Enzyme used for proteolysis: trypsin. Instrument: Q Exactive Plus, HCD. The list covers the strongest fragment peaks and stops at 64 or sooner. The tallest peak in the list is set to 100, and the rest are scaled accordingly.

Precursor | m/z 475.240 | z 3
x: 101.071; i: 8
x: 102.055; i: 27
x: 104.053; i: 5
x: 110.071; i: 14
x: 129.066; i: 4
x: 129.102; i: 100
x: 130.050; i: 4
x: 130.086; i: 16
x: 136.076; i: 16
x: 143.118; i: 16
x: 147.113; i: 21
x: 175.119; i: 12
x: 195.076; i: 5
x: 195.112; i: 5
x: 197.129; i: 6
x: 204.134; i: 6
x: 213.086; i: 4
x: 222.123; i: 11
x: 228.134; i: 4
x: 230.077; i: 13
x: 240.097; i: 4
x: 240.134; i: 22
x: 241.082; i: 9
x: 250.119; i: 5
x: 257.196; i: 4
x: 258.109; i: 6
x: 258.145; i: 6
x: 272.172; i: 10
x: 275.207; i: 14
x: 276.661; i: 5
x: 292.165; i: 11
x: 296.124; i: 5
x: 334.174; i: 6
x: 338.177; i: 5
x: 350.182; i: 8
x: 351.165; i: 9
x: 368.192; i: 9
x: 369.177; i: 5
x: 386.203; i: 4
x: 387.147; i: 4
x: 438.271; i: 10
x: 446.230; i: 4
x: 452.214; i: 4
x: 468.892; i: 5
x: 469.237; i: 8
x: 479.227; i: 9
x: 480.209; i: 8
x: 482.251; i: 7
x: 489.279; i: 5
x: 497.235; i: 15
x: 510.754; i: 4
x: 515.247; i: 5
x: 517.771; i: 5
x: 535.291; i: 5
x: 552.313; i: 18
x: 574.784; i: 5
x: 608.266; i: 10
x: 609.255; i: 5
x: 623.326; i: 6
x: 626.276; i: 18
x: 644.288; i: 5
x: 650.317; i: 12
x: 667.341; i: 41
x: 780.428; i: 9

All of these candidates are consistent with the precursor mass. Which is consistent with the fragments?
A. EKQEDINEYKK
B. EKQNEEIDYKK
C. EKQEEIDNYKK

C. For the b and y ions, the match counts are 6 for A, 5 for B and 12 for C.

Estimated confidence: 99%
Peak annotations:
ion	m/z
Q immonium	101.071
a1	102.055
y1-H2O	129.102
y1-NH3	130.086
Y immonium	136.076
y1	147.113
int DN	230.077
int QE-H2O	240.097
b2-H2O	240.134
y2-H2O	257.196
int QE	258.109
b2	258.145
y2	275.207
y4^2+	276.661
int YK	292.165
y5^2+	334.174
b3-H2O	368.192
b3-NH3	369.177
b3	386.203
y3	438.271
y7-H2O^2+	446.230
prec-H2O^3+	469.237
b4-H2O	497.235
y8-H2O^2+	510.754
b4	515.247
y4-NH3	535.291
y4	552.313
y9-H2O^2+	574.784
b5-H2O	626.276
b5	644.288
y5-NH3	650.317
y5	667.341
y6	780.428